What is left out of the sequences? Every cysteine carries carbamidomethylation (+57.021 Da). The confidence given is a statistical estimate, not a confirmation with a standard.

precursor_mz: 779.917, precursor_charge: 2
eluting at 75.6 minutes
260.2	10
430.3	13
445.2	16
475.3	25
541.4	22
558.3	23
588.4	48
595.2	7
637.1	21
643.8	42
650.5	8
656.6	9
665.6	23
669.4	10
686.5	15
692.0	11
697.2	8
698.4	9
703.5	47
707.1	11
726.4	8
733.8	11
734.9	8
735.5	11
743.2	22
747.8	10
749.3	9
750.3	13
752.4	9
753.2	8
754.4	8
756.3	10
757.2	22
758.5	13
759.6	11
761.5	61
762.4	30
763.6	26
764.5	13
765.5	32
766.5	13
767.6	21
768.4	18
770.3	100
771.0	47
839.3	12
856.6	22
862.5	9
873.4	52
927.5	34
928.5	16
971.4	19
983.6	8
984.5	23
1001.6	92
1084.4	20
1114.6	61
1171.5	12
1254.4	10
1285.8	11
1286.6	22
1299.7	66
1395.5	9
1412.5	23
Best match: CVGQIQVADLSQIK
Reliability: 99%
Modified residues: only the fixed ones
Monoisotopic mass: 1557.8185 Da
Protein match: SVP1-like protein 2 (HSV2, P50079)
Protein positions: 190-203
Taxon: Saccharomyces cerevisiae
Measured neutral mass: 1557.819 Da
Residues the ladder does not order: C1-V2, G3-Q4, V7-A8, Q12-I13
Labelled peaks: 260.2 (y(2) or b(2)); 445.2 (b(4)); 475.3 (y(4)); 541.4 (b(5)-NH3); 558.3 (b(5)); 588.4 (y(5)); 650.5 (y(12)++); 669.4 (b(6)-NH3); 686.5 (b(6)); 703.5 (y(6)); 756.3 (y(7)-H2O); 771.0 (parent-H2O++); 839.3 (b(8)-NH3); 856.6 (b(8) or y(8)-NH3); 873.4 (y(8)); 971.4 (b(9)); 983.6 (y(9)-H2O); 984.5 (y(9)-NH3); 1001.6 (y(9)); 1084.4 (b(10)); 1114.6 (y(10)); 1171.5 (b(11)); 1299.7 (y(12)); 1412.5 (b(13))

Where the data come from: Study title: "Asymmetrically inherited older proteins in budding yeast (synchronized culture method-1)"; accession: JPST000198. Origin (species): Saccharomyces cerevisiae. The sample: material: daughter cells; treatment: alpha-factor synchronization; time: one cell cycle after G1 release; fraction: fraction 8. Proteolysis was carried out with trypsin. Spectra were acquired on LTQ Orbitrap. Fragment masses are of low resolution, good to about 0.5 m/z.